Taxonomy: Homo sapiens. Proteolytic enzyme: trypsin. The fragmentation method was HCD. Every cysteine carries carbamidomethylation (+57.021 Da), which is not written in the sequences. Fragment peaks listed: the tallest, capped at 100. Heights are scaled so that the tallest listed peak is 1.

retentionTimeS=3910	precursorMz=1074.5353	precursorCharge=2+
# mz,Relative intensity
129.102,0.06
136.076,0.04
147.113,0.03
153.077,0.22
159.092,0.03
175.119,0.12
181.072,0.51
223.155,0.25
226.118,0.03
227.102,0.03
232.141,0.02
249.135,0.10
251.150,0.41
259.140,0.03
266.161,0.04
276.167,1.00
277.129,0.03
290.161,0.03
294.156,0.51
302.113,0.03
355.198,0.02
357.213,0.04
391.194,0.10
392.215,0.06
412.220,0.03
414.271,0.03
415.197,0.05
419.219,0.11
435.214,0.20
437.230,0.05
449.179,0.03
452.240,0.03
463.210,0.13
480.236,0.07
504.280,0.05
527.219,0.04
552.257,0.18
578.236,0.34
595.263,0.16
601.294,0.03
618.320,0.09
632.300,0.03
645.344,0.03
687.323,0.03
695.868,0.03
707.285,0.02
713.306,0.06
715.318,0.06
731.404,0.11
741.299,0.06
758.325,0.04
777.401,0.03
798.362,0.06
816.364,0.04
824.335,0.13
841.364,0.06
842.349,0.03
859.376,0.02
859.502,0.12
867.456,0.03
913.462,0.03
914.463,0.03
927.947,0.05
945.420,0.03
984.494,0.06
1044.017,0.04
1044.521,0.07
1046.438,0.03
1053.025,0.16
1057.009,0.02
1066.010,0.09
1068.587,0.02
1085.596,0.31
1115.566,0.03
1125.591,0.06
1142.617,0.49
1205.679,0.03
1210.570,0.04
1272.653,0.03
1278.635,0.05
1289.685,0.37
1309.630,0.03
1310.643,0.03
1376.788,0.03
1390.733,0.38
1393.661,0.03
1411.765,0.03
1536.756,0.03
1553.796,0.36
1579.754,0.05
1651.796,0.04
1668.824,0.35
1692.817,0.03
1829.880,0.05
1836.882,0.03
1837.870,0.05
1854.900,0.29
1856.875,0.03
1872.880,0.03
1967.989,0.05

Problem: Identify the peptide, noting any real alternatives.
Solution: {"[Carbamyl]-HLWDYTFGPEKLNIDTR": "99%"}

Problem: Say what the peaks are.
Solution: 136.076 [imm. Y], 153.077 [a1], 159.092 [imm. W], 175.119 [y1], 181.072 [b1], 227.102 [internal PE], 259.140 [y2-17], 266.161 [a2], 276.167 [y2], 294.156 [b2], 302.113 [internal WD], 355.198 [internal PEK], 391.194 [y3], 412.220 [internal GPEK], 415.197 [internal LWD], 452.240 [a3], 480.236 [b3], 504.280 [y4], 595.263 [b4], 601.294 [y5-17], 618.320 [y5], 645.344 [y11^2+], 695.868 [y12^2+], 731.404 [y6], 758.325 [b5], 777.401 [y13^2+], 841.364 [b6-18], 859.376 [b6], 859.502 [y7], 927.947 [y15^2+], 984.494 [y16^2+], 1066.010 [p-17^2+], 1085.596 [y9], 1125.591 [y10-17], 1142.617 [y10], 1272.653 [y11-17], 1289.685 [y11], 1390.733 [y12], 1536.756 [y13-17], 1553.796 [y13], 1651.796 [y14-17], 1668.824 [y14], 1836.882 [y15-18], 1837.870 [y15-17], 1854.900 [y15], 1872.880 [b15], 1967.989 [y16]

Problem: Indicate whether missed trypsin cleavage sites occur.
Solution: 1 altogether: after K11.

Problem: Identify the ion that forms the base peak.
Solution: m/z 276.167 is due to y2, that is, the last 2 residues (TR), charge 1+.